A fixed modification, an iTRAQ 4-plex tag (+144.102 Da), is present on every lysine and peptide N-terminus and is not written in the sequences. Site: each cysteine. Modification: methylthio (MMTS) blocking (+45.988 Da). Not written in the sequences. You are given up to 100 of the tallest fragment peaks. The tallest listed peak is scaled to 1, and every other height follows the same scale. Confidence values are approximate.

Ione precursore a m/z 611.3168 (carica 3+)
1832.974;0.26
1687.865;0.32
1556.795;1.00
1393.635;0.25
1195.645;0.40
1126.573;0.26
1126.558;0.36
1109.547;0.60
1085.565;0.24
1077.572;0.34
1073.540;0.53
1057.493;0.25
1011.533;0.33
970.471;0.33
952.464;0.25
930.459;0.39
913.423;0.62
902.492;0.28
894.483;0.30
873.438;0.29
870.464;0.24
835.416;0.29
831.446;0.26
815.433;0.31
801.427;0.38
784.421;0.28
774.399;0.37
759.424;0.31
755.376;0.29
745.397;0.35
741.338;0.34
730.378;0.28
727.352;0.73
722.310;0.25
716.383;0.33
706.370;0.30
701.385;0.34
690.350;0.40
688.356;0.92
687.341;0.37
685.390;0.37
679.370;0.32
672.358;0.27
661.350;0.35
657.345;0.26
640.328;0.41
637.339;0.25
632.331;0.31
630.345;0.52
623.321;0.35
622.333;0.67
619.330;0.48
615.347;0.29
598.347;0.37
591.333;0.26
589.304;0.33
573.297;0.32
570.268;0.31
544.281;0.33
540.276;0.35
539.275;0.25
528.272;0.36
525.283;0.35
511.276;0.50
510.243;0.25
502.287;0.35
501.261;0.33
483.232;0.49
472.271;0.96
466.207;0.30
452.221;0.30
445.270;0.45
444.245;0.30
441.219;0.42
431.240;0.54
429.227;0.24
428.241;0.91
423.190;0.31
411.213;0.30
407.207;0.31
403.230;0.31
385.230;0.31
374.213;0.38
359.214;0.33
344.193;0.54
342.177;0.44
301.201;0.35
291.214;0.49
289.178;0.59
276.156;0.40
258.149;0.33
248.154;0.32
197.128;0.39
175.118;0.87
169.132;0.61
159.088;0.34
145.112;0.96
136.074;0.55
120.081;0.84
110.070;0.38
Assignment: MPVFSPVWSPDNRR
Confidence: 0.99
Mods: only the fixed ones; Molecular formula: C80[13C]3H126N23[15N]O21S; Calculated monoisotopic mass: 1830.9321 Da; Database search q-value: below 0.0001; Measured neutral mass: 1830.929 Da
Fragment matches:
  120.081 immonium F
  175.118 y1
  248.154 a1
  428.241 y3-17
  445.270 y3
  472.271 b3
  483.232 internal PDNR
  619.330 b4
  640.328 y5-17
  657.345 y5
  688.356 b5-18
  706.370 b5
  727.352 y6-17
  730.378 y12(2+)
  902.492 b7
  913.423 y7-17
  930.459 y7
  1109.547 y9-17
  1126.573 y9
  1556.795 y13

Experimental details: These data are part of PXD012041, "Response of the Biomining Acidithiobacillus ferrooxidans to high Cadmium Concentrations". Species sampled: Acidithiobacillus ferrooxidans ATCC 53993. The sample: strain: ATCC 53993; material: cells; itraq mix: control (114), adapted to 100 mM CdSO4 (115), 60 min shock in 75 mM CdSO4 (116). Protease for the digest: trypsin. Recorded on TripleTOF 5600.